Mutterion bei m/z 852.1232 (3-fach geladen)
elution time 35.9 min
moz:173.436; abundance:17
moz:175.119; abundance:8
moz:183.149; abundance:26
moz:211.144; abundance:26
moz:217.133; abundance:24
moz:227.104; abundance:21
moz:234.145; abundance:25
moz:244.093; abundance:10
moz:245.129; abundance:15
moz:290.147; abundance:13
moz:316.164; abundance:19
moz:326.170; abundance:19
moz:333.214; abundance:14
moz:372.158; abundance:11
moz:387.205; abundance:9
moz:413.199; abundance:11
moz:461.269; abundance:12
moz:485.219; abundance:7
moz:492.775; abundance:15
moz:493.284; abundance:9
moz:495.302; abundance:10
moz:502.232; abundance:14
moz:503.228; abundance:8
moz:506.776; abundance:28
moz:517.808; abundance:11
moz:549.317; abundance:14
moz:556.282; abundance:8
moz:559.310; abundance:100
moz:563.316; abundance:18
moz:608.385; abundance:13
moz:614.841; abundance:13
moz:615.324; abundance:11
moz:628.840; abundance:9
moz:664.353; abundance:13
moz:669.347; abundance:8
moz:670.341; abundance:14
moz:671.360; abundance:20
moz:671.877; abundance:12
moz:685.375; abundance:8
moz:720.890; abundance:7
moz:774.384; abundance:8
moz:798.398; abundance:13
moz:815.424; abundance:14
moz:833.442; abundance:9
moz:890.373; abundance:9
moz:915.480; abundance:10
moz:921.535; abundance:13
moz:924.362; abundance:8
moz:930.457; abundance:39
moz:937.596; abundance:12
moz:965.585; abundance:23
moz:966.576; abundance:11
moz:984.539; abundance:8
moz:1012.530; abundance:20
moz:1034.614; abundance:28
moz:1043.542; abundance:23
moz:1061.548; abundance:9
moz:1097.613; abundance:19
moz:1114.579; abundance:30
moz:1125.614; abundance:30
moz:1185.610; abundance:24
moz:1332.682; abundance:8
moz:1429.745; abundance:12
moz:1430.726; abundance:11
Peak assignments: 183.149 (a2), 211.144 (b2), 217.133 (internal PF-CO), 227.104 (internal PE), 234.145 (y2), 244.093 (internal DQ), 245.129 (internal PF), 290.147 (internal FAA), 316.164 (internal PFA), 326.170 (internal PEV), 333.214 (y3), 387.205 (internal PFAA), 495.302 (internal PIQR), 559.310 (y5), 563.316 (b9²⁺), 608.385 (b5), 669.347 (y6-H2O), 670.341 (y6-NH3), 685.375 (b11²⁺), 720.890 (b12²⁺), 798.398 (y7-NH3), 815.424 (y7), 930.457 (y8), 937.596 (a8), 965.585 (b8), 1043.542 (y9), 1114.579 (y10), 1125.614 (b9), 1185.610 (y11), 1332.682 (y12), 1429.745 (y13)
Hits:
* LPIQRPLFC[+57.0215]PFAALDQQPEVSK	99%
PTMs: carbamidomethylation on C9
Matched intensity: 60%
Bond coverage: 13 of 21
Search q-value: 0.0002
Source protein: m7GpppN-mRNA hydrolase NUDT17 (Nudt17, Q9CWD3)
Protein's organism: Mus musculus
Neutral mass: 2553.348 Da
Order not shown by the fragments: L1-P2, I3-R5, P6-F8, P18-E19, S21-K22

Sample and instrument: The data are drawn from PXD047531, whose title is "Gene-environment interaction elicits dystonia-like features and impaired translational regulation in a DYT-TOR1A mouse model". Sample organism: Mus musculus. Conditions of this sample: material: cerebral cortex; treatment: naive (no nerve injury); fraction: 5. Enzyme: trypsin. Instrument = Orbitrap Fusion; fragmentation = HCD.